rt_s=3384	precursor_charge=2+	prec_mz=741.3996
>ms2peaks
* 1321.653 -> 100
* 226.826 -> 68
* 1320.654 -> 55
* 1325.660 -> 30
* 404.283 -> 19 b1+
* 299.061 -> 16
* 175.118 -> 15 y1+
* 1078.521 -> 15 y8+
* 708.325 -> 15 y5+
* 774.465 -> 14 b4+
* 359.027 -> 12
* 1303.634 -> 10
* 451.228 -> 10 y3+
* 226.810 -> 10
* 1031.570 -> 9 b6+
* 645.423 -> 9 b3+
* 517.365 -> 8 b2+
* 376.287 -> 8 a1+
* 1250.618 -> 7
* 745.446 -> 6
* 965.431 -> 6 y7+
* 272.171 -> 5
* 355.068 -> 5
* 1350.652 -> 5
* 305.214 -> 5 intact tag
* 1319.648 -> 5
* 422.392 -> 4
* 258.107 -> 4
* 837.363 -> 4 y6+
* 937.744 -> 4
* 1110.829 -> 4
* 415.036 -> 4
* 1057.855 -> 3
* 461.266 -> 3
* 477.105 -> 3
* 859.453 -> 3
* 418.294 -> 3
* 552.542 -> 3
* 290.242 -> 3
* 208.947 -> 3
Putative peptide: [TMTpro]-VLQEQEFER
ID confidence: high, 99%
Runners-up: none in contention
Theoretical neutral mass: 1480.7846 Da
Precursor mass error: -0.0 ppm
Intensity explained: 26%
Backbone bonds with an ion: 6 of 8
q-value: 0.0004
Observed mass: 1480.785 Da

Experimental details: The proteins underwent trypsin digestion. What were the spectra measured on? Orbitrap Fusion Lumos.